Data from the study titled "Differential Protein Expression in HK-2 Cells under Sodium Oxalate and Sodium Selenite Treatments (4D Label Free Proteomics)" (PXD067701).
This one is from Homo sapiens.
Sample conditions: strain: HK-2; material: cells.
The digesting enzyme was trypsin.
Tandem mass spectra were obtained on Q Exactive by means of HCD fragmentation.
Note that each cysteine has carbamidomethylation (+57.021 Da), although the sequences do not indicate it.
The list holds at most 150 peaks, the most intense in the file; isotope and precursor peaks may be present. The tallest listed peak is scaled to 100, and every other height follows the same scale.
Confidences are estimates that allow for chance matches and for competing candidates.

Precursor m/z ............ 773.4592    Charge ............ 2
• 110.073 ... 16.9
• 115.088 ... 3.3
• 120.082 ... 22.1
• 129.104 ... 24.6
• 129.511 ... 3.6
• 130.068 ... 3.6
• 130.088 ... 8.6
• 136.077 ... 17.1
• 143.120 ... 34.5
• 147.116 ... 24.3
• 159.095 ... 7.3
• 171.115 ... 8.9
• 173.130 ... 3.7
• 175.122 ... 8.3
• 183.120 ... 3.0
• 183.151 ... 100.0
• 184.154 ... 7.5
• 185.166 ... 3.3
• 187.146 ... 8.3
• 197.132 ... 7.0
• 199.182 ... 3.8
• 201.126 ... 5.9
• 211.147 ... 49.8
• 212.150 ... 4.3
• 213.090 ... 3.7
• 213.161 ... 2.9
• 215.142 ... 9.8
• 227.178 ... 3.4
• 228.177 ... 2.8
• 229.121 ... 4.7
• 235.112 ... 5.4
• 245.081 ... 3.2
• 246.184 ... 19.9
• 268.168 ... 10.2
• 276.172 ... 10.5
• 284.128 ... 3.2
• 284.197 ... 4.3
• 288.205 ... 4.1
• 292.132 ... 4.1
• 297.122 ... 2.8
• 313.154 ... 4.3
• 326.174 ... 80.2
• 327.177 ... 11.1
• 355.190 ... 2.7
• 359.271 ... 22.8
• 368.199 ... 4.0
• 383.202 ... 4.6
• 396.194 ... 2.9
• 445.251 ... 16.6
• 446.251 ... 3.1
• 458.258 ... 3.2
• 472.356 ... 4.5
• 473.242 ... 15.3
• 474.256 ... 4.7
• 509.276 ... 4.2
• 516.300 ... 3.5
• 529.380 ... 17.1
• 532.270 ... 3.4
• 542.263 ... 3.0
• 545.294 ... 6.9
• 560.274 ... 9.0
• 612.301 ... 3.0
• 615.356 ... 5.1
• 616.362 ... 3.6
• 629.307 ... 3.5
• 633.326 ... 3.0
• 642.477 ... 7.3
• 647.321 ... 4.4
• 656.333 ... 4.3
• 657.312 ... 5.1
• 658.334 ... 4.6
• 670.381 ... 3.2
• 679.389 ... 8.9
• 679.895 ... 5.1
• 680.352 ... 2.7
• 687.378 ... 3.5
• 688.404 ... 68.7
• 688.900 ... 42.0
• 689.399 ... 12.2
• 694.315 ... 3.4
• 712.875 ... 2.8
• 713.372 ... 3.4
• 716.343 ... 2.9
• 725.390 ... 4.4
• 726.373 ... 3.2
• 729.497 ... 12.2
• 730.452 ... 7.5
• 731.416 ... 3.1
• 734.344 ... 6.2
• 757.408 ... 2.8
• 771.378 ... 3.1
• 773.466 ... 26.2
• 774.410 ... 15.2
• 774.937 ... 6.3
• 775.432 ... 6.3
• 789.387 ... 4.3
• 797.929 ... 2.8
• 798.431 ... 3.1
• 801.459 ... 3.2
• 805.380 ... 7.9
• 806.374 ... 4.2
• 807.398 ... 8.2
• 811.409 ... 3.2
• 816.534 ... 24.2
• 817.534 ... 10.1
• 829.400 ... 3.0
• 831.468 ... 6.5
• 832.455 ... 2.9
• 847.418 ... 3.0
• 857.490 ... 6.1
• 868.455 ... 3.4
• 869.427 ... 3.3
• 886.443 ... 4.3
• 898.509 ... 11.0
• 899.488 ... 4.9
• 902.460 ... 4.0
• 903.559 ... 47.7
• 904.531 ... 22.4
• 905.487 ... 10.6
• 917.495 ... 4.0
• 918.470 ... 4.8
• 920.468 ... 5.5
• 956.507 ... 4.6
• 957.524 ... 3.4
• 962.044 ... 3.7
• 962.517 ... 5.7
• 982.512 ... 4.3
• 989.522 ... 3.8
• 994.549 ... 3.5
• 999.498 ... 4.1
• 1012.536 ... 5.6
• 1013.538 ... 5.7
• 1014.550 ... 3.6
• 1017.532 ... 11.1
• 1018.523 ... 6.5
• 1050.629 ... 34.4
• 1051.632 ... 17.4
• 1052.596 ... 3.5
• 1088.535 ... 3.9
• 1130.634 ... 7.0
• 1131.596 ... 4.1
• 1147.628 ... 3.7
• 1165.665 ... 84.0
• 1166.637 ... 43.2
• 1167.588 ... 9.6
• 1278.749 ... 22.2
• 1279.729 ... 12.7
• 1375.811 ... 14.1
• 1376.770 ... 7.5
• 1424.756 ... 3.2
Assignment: GIPLDFSSSLGIIVK
Assignment confidence: 99%
Other possibilities: nothing close
Modifications: none; Elemental formula: C72H120N16O21; Backbone bonds with an ion: 12 of 14; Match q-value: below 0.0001; Protein: Myoferlin (MYOF, Q9NZM1); Taxon: Homo sapiens; Neutral mass: 1544.904 Da; Order taken from the database: G1-I2, S9-L10
Fragment annotation: y1 = 147.116 | y2 = 246.184 | y3 = 359.271 | y4 = 472.356 | y5 = 529.380 | y7 = 729.497 | y8 = 816.534 | y9 = 903.559 | y10 = 1050.629 | y11 = 1165.665 | y12 = 1278.749 | y13 = 1375.811 | y13^2+ = 688.404 | b2 = 171.115 | b3 = 268.168 | b10 = 1017.532 | y1-H2O = 129.104 | y1-NH3 = 130.088 | y13-H2O^2+ = 679.389 | b9-H2O = 886.443 | a2 = 143.120 | int(PLD) = 326.174 | imm(F) = 120.082 | int(PLD) isotope = 327.177 | y13-H2O^2+ isotope = 679.895 | y13^2+ isotope = 688.900 | y13^2+ 2nd isotope = 689.399 | y8 isotope = 817.534 | y10 isotope = 1051.632